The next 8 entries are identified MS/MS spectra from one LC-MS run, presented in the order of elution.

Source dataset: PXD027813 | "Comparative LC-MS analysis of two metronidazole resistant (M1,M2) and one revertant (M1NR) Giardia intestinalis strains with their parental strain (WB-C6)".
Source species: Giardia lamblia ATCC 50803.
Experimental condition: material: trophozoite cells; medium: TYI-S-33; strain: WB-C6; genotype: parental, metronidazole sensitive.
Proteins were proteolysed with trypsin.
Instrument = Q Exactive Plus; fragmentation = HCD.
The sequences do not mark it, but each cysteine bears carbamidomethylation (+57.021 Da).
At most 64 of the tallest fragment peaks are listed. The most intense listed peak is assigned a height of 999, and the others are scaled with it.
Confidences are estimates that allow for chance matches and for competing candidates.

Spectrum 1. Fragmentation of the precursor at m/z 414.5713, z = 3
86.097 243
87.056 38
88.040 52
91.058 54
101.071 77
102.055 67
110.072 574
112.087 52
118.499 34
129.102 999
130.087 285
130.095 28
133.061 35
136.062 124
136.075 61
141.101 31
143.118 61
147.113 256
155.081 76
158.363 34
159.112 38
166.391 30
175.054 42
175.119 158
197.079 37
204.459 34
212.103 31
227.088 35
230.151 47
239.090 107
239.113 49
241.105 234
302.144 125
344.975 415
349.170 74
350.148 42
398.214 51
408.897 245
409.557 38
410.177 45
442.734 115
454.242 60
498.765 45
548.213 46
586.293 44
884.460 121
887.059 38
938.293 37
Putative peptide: KTKPHQEFVK - probable
Formula: C57H92N16O15
From protein: Ribosomal protein L36e (GL50803_0016114, A8BYA6)
Labelled peaks:
86.097 243 ?
87.056 38 ?
88.040 52 ?
91.058 54 ?
101.071 77 Imm-Q
102.055 67 Imm-E
110.072 574 Imm-H
112.087 52 ?
118.499 34 ?
129.102 999 y1-H2O
130.087 285 y1-NH3
130.095 28 ?
133.061 35 ?
136.062 124 ?
136.075 61 ?
141.101 31 ?
143.118 61 ?
147.113 256 y1
155.081 76 ?
158.363 34 ?
159.112 38 ?
166.391 30 ?
175.054 42 ?
175.119 158 ?
197.079 37 ?
204.459 34 ?
212.103 31 ?
227.088 35 ?
230.151 47 b2
239.090 107 ?
239.113 49 ?
241.105 234 ?
302.144 125 ?
344.975 415 ?
349.170 74 ?
350.148 42 ?
398.214 51 ?
408.897 245 prec-NH3 3+
409.557 38 ?
410.177 45 ?
442.734 115 y7 2+
454.242 60 ?
498.765 45 b8 2+
548.213 46 ?
586.293 44 ?
884.460 121 y7
887.059 38 ?
938.293 37 ?

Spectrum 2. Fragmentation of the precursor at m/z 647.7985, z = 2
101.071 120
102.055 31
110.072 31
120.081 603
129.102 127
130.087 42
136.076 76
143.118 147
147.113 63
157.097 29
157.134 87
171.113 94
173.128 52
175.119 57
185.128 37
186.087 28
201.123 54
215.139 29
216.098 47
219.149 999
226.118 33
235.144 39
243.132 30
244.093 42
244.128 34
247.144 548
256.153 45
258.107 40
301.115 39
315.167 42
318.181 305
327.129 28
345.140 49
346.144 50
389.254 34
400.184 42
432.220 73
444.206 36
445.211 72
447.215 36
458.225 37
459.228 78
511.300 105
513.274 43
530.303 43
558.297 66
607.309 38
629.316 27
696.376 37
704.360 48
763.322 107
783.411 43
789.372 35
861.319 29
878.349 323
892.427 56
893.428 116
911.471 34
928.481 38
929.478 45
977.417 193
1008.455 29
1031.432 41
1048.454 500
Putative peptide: FVAVDDSENGNK - secure
Formula: C54H83N15O22
Labelled peaks:
101.071 120 ?
102.055 31 Imm-E
110.072 31 ?
120.081 603 Imm-F
129.102 127 y1-H2O
130.087 42 y1-NH3
136.076 76 ?
143.118 147 VA-CO internal
147.113 63 y1
157.097 29 ?
157.134 87 ?
171.113 94 VA internal
173.128 52 ?
175.119 57 ?
185.128 37 ?
186.087 28 ?
201.123 54 ?
215.139 29 ?
216.098 47 EN-CO internal
219.149 999 a2
226.118 33 ?
235.144 39 ?
243.132 30 ?
244.093 42 EN internal
244.128 34 y2-NH3
247.144 548 b2
256.153 45 ?
258.107 40 ?
301.115 39 ENG internal
315.167 42 ?
318.181 305 b3
327.129 28 ?
345.140 49 ?
346.144 50 ?
389.254 34 ?
400.184 42 ?
432.220 73 y4
444.206 36 ?
445.211 72 ?
447.215 36 ?
458.225 37 ?
459.228 78 ?
511.300 105 ?
513.274 43 ?
530.303 43 ?
558.297 66 ?
607.309 38 ?
629.316 27 ?
696.376 37 ?
704.360 48 ?
763.322 107 y7
783.411 43 ?
789.372 35 ?
861.319 29 y8-NH3
878.349 323 y8
892.427 56 ?
893.428 116 ?
911.471 34 ?
928.481 38 ?
929.478 45 ?
977.417 193 b9
1008.455 29 ?
1031.432 41 y10-NH3
1048.454 500 y10

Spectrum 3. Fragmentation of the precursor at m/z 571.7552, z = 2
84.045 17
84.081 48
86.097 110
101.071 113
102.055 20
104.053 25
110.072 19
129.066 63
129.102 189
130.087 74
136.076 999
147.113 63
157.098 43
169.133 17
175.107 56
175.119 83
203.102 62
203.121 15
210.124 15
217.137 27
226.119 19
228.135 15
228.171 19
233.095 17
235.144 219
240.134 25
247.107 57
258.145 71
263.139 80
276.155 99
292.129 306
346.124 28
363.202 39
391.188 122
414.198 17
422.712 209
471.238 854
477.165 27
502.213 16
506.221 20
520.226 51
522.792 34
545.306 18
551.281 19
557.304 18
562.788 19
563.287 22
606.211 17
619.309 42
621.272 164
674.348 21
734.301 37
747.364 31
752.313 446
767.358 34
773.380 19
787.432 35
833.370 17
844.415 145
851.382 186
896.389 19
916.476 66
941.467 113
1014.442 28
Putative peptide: GAYVMTEDEK - secure
Formula: C48H75N11O19S
From protein: Aldehyde-alcohol dehydrogenase (GL50803_0093358, A8B3J7)
Labelled peaks:
84.045 17 Imm-E-H2O
84.081 48 Imm-K-NH3
86.097 110 ?
101.071 113 a2
102.055 20 Imm-E
104.053 25 Imm-M
110.072 19 ?
129.066 63 b2
129.102 189 y1-H2O
130.087 74 y1-NH3
136.076 999 Imm-Y
147.113 63 y1
157.098 43 ?
169.133 17 ?
175.107 56 ?
175.119 83 ?
203.102 62 ?
203.121 15 ?
210.124 15 ?
217.137 27 ?
226.119 19 ?
228.135 15 ?
228.171 19 ?
233.095 17 MT internal
235.144 219 YV-CO internal
240.134 25 ?
247.107 57 ?
258.145 71 y2-H2O
263.139 80 YV internal
276.155 99 y2
292.129 306 b3
346.124 28 TED internal
363.202 39 ?
391.188 122 ?
414.198 17 ?
422.712 209 ?
471.238 854 ?
477.165 27 MTED internal
502.213 16 y4-H2O
506.221 20 ?
520.226 51 y4
522.792 34 ?
545.306 18 ?
551.281 19 ?
557.304 18 ?
562.788 19 ?
563.287 22 ?
606.211 17 ?
619.309 42 ?
621.272 164 y5
674.348 21 ?
734.301 37 y6-H2O
747.364 31 ?
752.313 446 y6
767.358 34 ?
773.380 19 ?
787.432 35 ?
833.370 17 y7-H2O
844.415 145 ?
851.382 186 y7
896.389 19 ?
916.476 66 ?
941.467 113 ?
1014.442 28 y8

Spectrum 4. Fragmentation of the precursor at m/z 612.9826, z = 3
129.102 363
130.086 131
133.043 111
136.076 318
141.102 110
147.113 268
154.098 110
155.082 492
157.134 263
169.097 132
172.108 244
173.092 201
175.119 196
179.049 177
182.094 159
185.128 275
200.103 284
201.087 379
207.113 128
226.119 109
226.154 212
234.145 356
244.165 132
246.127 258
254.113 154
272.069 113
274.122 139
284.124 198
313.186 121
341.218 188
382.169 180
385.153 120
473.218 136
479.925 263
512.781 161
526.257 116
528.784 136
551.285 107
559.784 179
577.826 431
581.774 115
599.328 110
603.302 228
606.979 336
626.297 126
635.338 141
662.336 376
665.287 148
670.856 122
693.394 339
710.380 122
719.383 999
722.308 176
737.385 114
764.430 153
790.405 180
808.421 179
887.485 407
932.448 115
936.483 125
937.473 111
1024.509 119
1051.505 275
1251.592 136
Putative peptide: QAAEPADGPLPKPTTESK - secure
Formula: C79H129N21O29
From protein: Uncharacterized protein (GL50803_0014213, A8B470)
Labelled peaks:
129.102 363 y1-H2O
130.086 131 y1-NH3
133.043 111 ?
136.076 318 ?
141.102 110 ?
147.113 268 y1
154.098 110 ?
155.082 492 ?
157.134 263 ?
169.097 132 ?
172.108 244 a2
173.092 201 y3-H2O 2+
175.119 196 ?
179.049 177 ?
182.094 159 ?
185.128 275 ?
200.103 284 b2
201.087 379 ?
207.113 128 ?
226.119 109 ?
226.154 212 ?
234.145 356 y2
244.165 132 ?
246.127 258 ?
254.113 154 b3-NH3
272.069 113 ?
274.122 139 ?
284.124 198 PAD internal
313.186 121 ?
341.218 188 ?
382.169 180 b4-H2O
385.153 120 ?
473.218 136 ?
479.925 263 ?
512.781 161 ?
526.257 116 ?
528.784 136 ?
551.285 107 PADGPL internal
559.784 179 ?
577.826 431 y11 2+
581.774 115 ?
599.328 110 ?
603.302 228 ?
606.979 336 prec-H2O 3+
626.297 126 ?
635.338 141 y12 2+
662.336 376 y6
665.287 148 b7-H2O
670.856 122 y13 2+
693.394 339 ?
710.380 122 y14-H2O 2+
719.383 999 y14 2+
722.308 176 b8-H2O
737.385 114 ?
764.430 153 ?
790.405 180 ?
808.421 179 ?
887.485 407 y8
932.448 115 b10-H2O
936.483 125 ?
937.473 111 ?
1024.509 119 ?
1051.505 275 ?
1251.592 136 ?

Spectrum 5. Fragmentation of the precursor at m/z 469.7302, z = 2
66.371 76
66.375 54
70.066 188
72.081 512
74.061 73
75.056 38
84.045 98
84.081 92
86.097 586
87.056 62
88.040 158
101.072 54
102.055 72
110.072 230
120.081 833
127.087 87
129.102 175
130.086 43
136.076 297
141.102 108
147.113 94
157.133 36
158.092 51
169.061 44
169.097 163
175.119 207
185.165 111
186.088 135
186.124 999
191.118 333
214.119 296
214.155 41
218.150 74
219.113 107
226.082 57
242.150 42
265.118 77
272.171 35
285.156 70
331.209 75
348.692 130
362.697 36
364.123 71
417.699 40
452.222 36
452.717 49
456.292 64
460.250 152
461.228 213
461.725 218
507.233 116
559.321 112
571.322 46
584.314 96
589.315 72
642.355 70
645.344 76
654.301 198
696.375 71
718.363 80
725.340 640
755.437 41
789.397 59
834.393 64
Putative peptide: NVAFSNMR - probable
Formula: C39H63N13O12S
Labelled peaks:
66.371 76 ?
66.375 54 ?
70.066 188 ?
72.081 512 Imm-V
74.061 73 ?
75.056 38 ?
84.045 98 ?
84.081 92 ?
86.097 586 ?
87.056 62 a1
88.040 158 ?
101.072 54 ?
102.055 72 ?
110.072 230 ?
120.081 833 Imm-F
127.087 87 ?
129.102 175 ?
130.086 43 ?
136.076 297 ?
141.102 108 ?
147.113 94 ?
157.133 36 ?
158.092 51 y1-NH3
169.061 44 ?
169.097 163 ?
175.119 207 y1
185.165 111 ?
186.088 135 ?
186.124 999 a2
191.118 333 AF-CO internal
214.119 296 b2
214.155 41 ?
218.150 74 ?
219.113 107 AF internal
226.082 57 ?
242.150 42 ?
265.118 77 ?
272.171 35 ?
285.156 70 b3
331.209 75 ?
348.692 130 ?
362.697 36 ?
364.123 71 ?
417.699 40 ?
452.222 36 ?
452.717 49 ?
456.292 64 ?
460.250 152 ?
461.228 213 ?
461.725 218 ?
507.233 116 y4
559.321 112 ?
571.322 46 ?
584.314 96 ?
589.315 72 ?
642.355 70 ?
645.344 76 ?
654.301 198 y5
696.375 71 ?
718.363 80 ?
725.340 640 y6
755.437 41 ?
789.397 59 ?
834.393 64 ?

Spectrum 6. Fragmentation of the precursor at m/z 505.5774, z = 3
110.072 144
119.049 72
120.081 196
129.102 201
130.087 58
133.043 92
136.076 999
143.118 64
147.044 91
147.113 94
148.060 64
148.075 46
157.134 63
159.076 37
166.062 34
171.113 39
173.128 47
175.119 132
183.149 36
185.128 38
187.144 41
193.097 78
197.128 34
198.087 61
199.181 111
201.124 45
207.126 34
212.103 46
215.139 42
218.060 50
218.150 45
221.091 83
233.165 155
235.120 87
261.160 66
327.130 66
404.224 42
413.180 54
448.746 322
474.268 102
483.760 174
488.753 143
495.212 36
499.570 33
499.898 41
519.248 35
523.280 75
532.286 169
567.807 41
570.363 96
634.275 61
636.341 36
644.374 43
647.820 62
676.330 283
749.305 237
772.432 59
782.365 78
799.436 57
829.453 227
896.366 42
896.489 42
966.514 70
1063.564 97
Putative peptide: YGCAPHGGAGLGLER - secure
Formula: C64H99N21O20S
From protein: aspartate--tRNA ligase (GL50803_0010870, A0A644F3V1)
Labelled peaks:
110.072 144 Imm-H
119.049 72 ?
120.081 196 ?
129.102 201 ?
130.087 58 ?
133.043 92 Imm-C(cam)
136.076 999 Imm-Y
143.118 64 GL-CO internal
147.044 91 ?
147.113 94 ?
148.060 64 ?
148.075 46 ?
157.134 63 ?
159.076 37 ?
166.062 34 ?
171.113 39 GL internal
173.128 47 ?
175.119 132 y1
183.149 36 ?
185.128 38 ?
187.144 41 ?
193.097 78 a2
197.128 34 ?
198.087 61 ?
199.181 111 ?
201.124 45 ?
207.126 34 PH-CO internal
212.103 46 ?
215.139 42 ?
218.060 50 GC internal
218.150 45 ?
221.091 83 b2
233.165 155 ?
235.120 87 PH internal
261.160 66 ?
327.130 66 ?
404.224 42 ?
413.180 54 ?
448.746 322 ?
474.268 102 y4
483.760 174 y10 2+
488.753 143 ?
495.212 36 ?
499.570 33 prec-H2O 3+
499.898 41 prec-NH3 3+
519.248 35 ?
523.280 75 y11-H2O 2+
532.286 169 y11 2+
567.807 41 y12 2+
570.363 96 ?
634.275 61 ?
636.341 36 ?
644.374 43 y6
647.820 62 y13 2+
676.330 283 y14 2+
749.305 237 ?
772.432 59 y8
782.365 78 ?
799.436 57 ?
829.453 227 y9
896.366 42 ?
896.489 42 ?
966.514 70 y10
1063.564 97 y11

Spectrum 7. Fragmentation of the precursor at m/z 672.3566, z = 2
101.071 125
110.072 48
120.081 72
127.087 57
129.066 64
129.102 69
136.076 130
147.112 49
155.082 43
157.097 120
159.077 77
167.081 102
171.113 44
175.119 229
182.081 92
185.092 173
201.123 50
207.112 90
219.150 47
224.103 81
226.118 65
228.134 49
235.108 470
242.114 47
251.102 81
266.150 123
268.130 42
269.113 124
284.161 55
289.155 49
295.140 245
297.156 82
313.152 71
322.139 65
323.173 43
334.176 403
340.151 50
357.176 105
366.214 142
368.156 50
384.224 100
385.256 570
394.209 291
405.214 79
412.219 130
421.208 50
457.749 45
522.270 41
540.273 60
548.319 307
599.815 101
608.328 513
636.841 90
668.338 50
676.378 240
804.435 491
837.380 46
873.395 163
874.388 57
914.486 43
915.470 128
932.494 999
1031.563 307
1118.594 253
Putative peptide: AGPSVQQQYPIR - secure
Formula: C59H94N18O18
From protein: Sec61 alpha family protein (GL50803_005744, A0A644F713)
Labelled peaks:
101.071 125 a2
110.072 48 ?
120.081 72 ?
127.087 57 GP-CO internal
129.066 64 b2
129.102 69 ?
136.076 130 Imm-Y
147.112 49 ?
155.082 43 GP internal
157.097 120 PS-CO internal
159.077 77 ?
167.081 102 PS-H2O internal
171.113 44 ?
175.119 229 y1
182.081 92 ?
185.092 173 PS internal
201.123 50 ?
207.112 90 ?
219.150 47 ?
224.103 81 GPS-H2O internal
226.118 65 b3
228.134 49 VQ internal
235.108 470 ?
242.114 47 GPS internal
251.102 81 ?
266.150 123 PSV-H2O internal
268.130 42 ?
269.113 124 ?
284.161 55 PSV internal
289.155 49 ?
295.140 245 b4-H2O
297.156 82 ?
313.152 71 b4
322.139 65 ?
323.173 43 ?
334.176 403 ?
340.151 50 ?
357.176 105 ?
366.214 142 ?
368.156 50 ?
384.224 100 a5
385.256 570 y3
394.209 291 b5-H2O
405.214 79 ?
412.219 130 b5
421.208 50 ?
457.749 45 ?
522.270 41 b6-H2O
540.273 60 b6
548.319 307 y4
599.815 101 y10-NH3 2+
608.328 513 y10 2+
636.841 90 y11 2+
668.338 50 b7
676.378 240 y5
804.435 491 y6
837.380 46 ?
873.395 163 ?
874.388 57 ?
914.486 43 ?
915.470 128 y7-NH3
932.494 999 y7
1031.563 307 y8
1118.594 253 y9

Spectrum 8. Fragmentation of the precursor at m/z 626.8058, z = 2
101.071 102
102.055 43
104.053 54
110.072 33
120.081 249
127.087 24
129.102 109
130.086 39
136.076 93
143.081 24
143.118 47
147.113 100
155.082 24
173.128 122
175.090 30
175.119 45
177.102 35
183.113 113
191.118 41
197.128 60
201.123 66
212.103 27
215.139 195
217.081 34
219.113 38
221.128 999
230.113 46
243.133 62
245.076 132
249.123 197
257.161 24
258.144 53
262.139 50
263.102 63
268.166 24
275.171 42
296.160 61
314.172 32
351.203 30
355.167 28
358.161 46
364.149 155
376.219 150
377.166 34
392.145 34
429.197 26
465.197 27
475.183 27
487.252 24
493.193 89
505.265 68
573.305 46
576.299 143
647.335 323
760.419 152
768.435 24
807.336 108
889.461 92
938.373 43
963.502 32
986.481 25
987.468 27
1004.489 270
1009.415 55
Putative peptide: TFDEIAAETQK - secure
Formula: C54H85N13O21
From protein: Ankyrin repeat protein 1 (GL50803_007268, A8B3N5)
Labelled peaks:
101.071 102 Imm-Q
102.055 43 Imm-E
104.053 54 ?
110.072 33 ?
120.081 249 Imm-F
127.087 24 ?
129.102 109 y1-H2O
130.086 39 y1-NH3
136.076 93 ?
143.081 24 AA internal
143.118 47 ?
147.113 100 y1
155.082 24 ?
173.128 122 ?
175.090 30 ?
175.119 45 ?
177.102 35 ?
183.113 113 ?
191.118 41 ?
197.128 60 ?
201.123 66 ?
212.103 27 TQ-H2O internal
215.139 195 EI-CO internal
217.081 34 DE-CO internal
219.113 38 ?
221.128 999 a2
230.113 46 TQ internal
243.133 62 EI internal
245.076 132 DE internal
249.123 197 b2
257.161 24 y2-H2O
258.144 53 y2-NH3
262.139 50 ?
263.102 63 FD internal
268.166 24 ?
275.171 42 y2
296.160 61 EIA-H2O internal
314.172 32 EIA internal
351.203 30 ?
355.167 28 ?
358.161 46 DEI internal
364.149 155 b3
376.219 150 y3
377.166 34 ?
392.145 34 FDE internal
429.197 26 DEIA internal
465.197 27 a4
475.183 27 b4-H2O
487.252 24 y4-H2O
493.193 89 b4
505.265 68 y4
573.305 46 ?
576.299 143 y5
647.335 323 y6
760.419 152 y7
768.435 24 ?
807.336 108 ?
889.461 92 y8
938.373 43 ?
963.502 32 ?
986.481 25 y9-H2O
987.468 27 y9-NH3
1004.489 270 y9
1009.415 55 ?